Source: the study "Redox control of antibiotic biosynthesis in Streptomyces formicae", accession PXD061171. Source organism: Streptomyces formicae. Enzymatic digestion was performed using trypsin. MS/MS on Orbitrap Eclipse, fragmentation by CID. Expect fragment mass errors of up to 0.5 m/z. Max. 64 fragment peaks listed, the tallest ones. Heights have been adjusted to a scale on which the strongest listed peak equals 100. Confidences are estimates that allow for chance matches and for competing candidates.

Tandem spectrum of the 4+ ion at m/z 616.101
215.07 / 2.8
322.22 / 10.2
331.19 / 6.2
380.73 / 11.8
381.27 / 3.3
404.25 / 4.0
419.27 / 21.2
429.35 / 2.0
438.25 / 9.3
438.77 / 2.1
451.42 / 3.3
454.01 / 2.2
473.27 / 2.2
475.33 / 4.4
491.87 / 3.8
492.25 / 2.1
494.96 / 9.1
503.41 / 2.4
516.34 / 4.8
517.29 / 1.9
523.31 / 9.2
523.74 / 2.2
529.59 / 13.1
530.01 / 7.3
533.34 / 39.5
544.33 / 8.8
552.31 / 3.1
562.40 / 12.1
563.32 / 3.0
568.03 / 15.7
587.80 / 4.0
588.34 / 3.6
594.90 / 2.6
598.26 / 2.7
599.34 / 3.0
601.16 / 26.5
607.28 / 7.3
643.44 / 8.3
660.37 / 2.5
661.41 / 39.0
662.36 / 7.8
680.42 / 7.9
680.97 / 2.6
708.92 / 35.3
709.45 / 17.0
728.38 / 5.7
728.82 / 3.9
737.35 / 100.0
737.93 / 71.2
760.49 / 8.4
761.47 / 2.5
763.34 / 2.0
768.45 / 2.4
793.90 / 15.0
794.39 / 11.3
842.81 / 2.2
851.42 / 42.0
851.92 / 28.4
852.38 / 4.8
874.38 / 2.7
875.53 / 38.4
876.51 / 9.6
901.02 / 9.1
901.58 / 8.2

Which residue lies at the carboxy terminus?
R, arginine.

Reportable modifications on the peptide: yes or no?
Yes - a TMTpro tag on the N-terminus.

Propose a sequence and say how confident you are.
(tmtpro)-VASVVDIGGGQGHLVHTLLER, probability 0.99

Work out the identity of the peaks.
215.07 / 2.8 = ?
322.22 / 10.2 = ?
331.19 / 6.2 = ?
380.73 / 11.8 = ?
381.27 / 3.3 = ?
404.25 / 4.0 = b1
419.27 / 21.2 = ?
429.35 / 2.0 = ?
438.25 / 9.3 = ?
438.77 / 2.1 = ?
451.42 / 3.3 = ?
454.01 / 2.2 = ?
473.27 / 2.2 = ?
475.33 / 4.4 = b2
491.87 / 3.8 = ?
492.25 / 2.1 = ?
494.96 / 9.1 = ?
503.41 / 2.4 = ?
516.34 / 4.8 = ?
517.29 / 1.9 = ?
523.31 / 9.2 = ?
523.74 / 2.2 = ?
529.59 / 13.1 = ?
530.01 / 7.3 = ?
533.34 / 39.5 = ?
544.33 / 8.8 = b3-18
552.31 / 3.1 = ?
562.40 / 12.1 = b3
563.32 / 3.0 = b3 M+1
568.03 / 15.7 = y16^3+
587.80 / 4.0 = y10^2+
588.34 / 3.6 = ?
594.90 / 2.6 = ?
598.26 / 2.7 = ?
599.34 / 3.0 = ?
601.16 / 26.5 = y17^3+
607.28 / 7.3 = ?
643.44 / 8.3 = ?
660.37 / 2.5 = ?
661.41 / 39.0 = b4
662.36 / 7.8 = b4 M+1
680.42 / 7.9 = y12^2+
680.97 / 2.6 = ?
708.92 / 35.3 = y13^2+
709.45 / 17.0 = ?
728.38 / 5.7 = ?
728.82 / 3.9 = ?
737.35 / 100.0 = y14^2+
737.93 / 71.2 = ?
760.49 / 8.4 = b5
761.47 / 2.5 = b5 M+1
763.34 / 2.0 = ?
768.45 / 2.4 = y6
793.90 / 15.0 = y15^2+
794.39 / 11.3 = ?
842.81 / 2.2 = ?
851.42 / 42.0 = y16^2+
851.92 / 28.4 = ?
852.38 / 4.8 = ?
874.38 / 2.7 = ?
875.53 / 38.4 = b6
876.51 / 9.6 = b6 M+1
901.02 / 9.1 = y17^2+
901.58 / 8.2 = ?

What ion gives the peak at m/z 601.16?
You are looking at y17^3+ at m/z 601.16, which corresponds to the last 17 residues (VDIGGGQGHLVHTLLER), charge 3+.

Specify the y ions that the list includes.
y6, y10, y12, y13, y14, y15, y16 and y17.